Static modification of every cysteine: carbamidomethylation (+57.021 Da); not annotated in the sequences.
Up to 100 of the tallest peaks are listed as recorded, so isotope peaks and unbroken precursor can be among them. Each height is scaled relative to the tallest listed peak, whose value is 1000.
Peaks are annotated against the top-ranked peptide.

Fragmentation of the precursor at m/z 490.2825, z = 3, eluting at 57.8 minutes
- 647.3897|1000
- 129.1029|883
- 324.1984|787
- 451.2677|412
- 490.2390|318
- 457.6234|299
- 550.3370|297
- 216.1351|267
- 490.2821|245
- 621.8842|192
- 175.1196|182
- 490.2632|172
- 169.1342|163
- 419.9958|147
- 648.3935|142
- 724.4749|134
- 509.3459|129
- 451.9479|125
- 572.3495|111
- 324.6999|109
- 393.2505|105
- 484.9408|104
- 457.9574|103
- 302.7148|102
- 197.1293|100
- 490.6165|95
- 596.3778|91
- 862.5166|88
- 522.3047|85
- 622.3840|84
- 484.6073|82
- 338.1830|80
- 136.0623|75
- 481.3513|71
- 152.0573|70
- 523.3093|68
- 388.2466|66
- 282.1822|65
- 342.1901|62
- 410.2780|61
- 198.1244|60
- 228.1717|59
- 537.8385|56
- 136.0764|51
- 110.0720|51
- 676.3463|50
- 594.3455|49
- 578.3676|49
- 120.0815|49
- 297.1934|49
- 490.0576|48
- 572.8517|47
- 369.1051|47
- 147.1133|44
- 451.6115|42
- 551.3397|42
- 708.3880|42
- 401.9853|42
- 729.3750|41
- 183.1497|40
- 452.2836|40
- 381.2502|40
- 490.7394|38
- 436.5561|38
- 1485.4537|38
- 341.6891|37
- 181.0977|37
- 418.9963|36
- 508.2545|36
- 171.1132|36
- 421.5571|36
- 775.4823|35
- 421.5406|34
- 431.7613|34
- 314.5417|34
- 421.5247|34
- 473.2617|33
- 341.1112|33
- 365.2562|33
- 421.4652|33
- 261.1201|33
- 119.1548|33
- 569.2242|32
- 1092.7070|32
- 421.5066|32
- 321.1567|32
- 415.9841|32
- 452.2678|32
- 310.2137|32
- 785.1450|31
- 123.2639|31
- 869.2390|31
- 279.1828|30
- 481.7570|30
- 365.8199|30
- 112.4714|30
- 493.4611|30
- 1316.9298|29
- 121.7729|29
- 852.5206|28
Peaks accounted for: y1 175.1196, y2 338.1830, y3 451.2677, y4 550.3370, y5 647.3897, y5 2+ 324.1984, y6 775.4823, y6 2+ 388.2466, y7 862.5166, y7 2+ 431.7613, y9 2+ 537.8385, b2 228.1717, b4 508.2545, y2-NH3 321.1567, y10-H3PO4 2+ 572.3495, y11-H3PO4 2+ 621.8842, b3-H3PO4 297.1934, b4-H3PO4 410.2780, b5-H3PO4 509.3459, b6-H3PO4 596.3778, b6-H2O 676.3463, b7-H3PO4 724.4749, precursor-H3PO4 3+ 457.6234, precursor-NH3 3+ 484.6073, precursor 3+ 490.2821, internal PV-CO 169.1342, internal PV 197.1293, internal SK-H2O 198.1244, internal SK 216.1351, internal PVL 310.2137, Y immonium 136.0764, y5 2+ 13C 324.6999, y3 13C 452.2678, precursor-H3PO4 3+ 13C 457.9574, precursor-NH3 3+ 13C 484.9408, precursor 3+ 13C 490.6165, y4 13C 551.3397, y10-H3PO4 2+ 13C 572.8517, y11-H3PO4 2+ 13C 622.3840, y5 13C 648.3935
Plausible peptides:
1. KVS[Phospho]IVSKPVLYR, very strong
PTMs: phosphorylation on S3
Calculated mass: 1467.8215 Da
Mass error: +2.9 ppm
Share of listed intensity explained: 60%
Bond coverage: 10 of 11
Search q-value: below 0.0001
Protein match: Rho GTPase-activating protein 35 (ARHGAP35, Q9NRY4)
Residues: 1148-1159
Measured neutral mass: 1467.826 Da
Stretches of unproven order: K1-V2

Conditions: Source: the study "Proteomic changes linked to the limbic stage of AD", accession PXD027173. The analysed material came from Homo sapiens. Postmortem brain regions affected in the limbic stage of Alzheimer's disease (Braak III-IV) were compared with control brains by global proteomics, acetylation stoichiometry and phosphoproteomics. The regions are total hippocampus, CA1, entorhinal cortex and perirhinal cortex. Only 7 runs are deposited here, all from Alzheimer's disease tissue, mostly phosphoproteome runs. Cryostat sections lysed in SDS/DTT, alkylated, ethanol precipitated; lysines chemically acetylated with NAS-d3 for global/acetylome, or Fe(III)-IMAC phosphopeptide enrichment; tryptic digestion; nanoLC C18 on Q Exactive HF-X, top20 or top15 DDA. Conditions of this sample: material: brain tissue, perirhinal cortex; clinical group: Alzheimer's disease (Braak stage III-IV); extract: Fe(III)-IMAC phosphopeptide enrichment. Protease: trypsin. Fragmentation technique: HCD.